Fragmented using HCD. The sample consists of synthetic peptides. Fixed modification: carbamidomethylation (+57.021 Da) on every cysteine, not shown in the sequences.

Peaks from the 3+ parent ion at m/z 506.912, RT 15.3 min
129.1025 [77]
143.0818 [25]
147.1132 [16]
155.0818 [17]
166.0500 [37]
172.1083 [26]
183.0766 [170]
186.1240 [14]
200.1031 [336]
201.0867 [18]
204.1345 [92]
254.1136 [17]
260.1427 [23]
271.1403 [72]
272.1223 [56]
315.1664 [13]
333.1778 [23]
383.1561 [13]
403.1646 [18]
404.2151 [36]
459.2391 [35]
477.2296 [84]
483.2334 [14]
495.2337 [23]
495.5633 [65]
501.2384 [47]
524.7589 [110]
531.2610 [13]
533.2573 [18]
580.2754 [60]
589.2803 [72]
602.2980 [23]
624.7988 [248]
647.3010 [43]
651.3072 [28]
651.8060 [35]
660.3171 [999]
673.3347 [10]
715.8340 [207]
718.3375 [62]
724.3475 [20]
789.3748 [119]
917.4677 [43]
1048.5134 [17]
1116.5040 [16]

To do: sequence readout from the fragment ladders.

Charge 3+ and m/z 506.912 put the neutral mass of the precursor at 1517.714 Da.

y series, read from the C-terminus, beginning at water plus a proton (19.018):
y1 147.1132: +128.0954 = K
y2 204.1345: +57.0213 = G
y3 333.1778: +129.0433 = E
y4 404.2151: +71.0373 = A
y5 533.2573: +129.0422 = E
y6 647.3010: +114.0437 = N
y7 718.3375: +71.0365 = A
y8 789.3748: +71.0373 = A
y9 917.4677: +128.0929 = K
y10 1048.5134: +131.0457 = M
From the last y ion to the whole peptide (MH+): 470.21 = an unassigned stretch

b-ion ladder, read starting at the N-terminus, from a single proton (1.007):
b2 200.1031: +199.0958 = possibly A + Q
b3 271.1403: +71.0372 = A

b 271.1403 plus y 1048.5134 differs from the neutral mass plus two protons by 200.08 = possibly A + E

Putting the steps together: [199.0958 Da]A[200.08 Da]MKAANEAEGK. This is not a full sequence.

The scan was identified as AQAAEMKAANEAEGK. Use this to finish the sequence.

- AQ: calculated 199.096, observed 199.0958
- AE: calculated 200.080, observed 200.08
Peptide mass: 1517.714 Da (calculated).

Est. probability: 0.99
Peaks accounted for:
129.1025 → y1-H2O
143.0818 → int AA
147.1132 → y1
172.1083 → a2
183.0766 → b2-NH3
186.1240 → y2-H2O
200.1031 → b2
201.0867 → int AE
204.1345 → y2
254.1136 → b3-NH3
260.1427 → int MK
271.1403 → b3
272.1223 → int AAE
315.1664 → y3-H2O
333.1778 → y3
403.1646 → int AAEM
404.2151 → y4
459.2391 → y9(2+)
483.2334 → y14(3+)
501.2384 → p-NH3(3+)
524.7589 → y10(2+)
533.2573 → y5
580.2754 → y11-H2O(2+)
589.2803 → y11(2+)
624.7988 → y12(2+)
647.3010 → y6
651.3072 → y13-H2O(2+)
651.8060 → y13-NH3(2+)
660.3171 → y13(2+)
715.8340 → y14-NH3(2+)
718.3375 → y7
724.3475 → y14(2+)
789.3748 → y8
917.4677 → y9
1048.5134 → y10